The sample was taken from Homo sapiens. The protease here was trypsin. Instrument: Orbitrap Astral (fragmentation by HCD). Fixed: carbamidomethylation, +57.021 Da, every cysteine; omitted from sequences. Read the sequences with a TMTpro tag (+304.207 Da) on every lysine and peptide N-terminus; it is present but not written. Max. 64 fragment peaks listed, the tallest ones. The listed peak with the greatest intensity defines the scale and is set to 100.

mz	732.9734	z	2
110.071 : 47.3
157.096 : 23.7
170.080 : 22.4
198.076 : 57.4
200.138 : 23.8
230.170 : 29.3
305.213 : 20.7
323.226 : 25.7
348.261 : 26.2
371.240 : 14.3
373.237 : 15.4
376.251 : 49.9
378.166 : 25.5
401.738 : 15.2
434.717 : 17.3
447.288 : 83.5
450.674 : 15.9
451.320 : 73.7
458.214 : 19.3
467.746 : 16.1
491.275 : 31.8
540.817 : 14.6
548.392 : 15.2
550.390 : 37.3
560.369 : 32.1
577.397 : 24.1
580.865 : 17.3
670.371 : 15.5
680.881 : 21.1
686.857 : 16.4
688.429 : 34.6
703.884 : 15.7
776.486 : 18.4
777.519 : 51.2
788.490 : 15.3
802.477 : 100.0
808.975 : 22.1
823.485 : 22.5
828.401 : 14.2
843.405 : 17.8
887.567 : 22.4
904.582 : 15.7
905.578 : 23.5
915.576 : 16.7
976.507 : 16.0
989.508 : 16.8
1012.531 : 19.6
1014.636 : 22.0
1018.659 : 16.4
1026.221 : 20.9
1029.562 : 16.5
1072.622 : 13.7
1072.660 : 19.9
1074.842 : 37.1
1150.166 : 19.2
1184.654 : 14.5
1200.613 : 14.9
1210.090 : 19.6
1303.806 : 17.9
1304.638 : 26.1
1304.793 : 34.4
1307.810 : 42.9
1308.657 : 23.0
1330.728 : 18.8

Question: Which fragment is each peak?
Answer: y1 +K 451.320, y2 +V 550.390, y4 +NL 777.519, y5 +Q 905.578, y6 +L 1018.659, b1 +A 376.251, b2 +A 447.288, b3 +L 560.369, b4 +Q 688.429, b5 +N 802.477, b6 +L 915.576, b7 +V 1014.636, y7-NH3 1072.660, a1 348.261, a6 887.567, cleaved tag 305.213

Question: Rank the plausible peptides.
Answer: AALQNLVK (99%)

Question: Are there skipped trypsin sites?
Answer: No missed cleavages.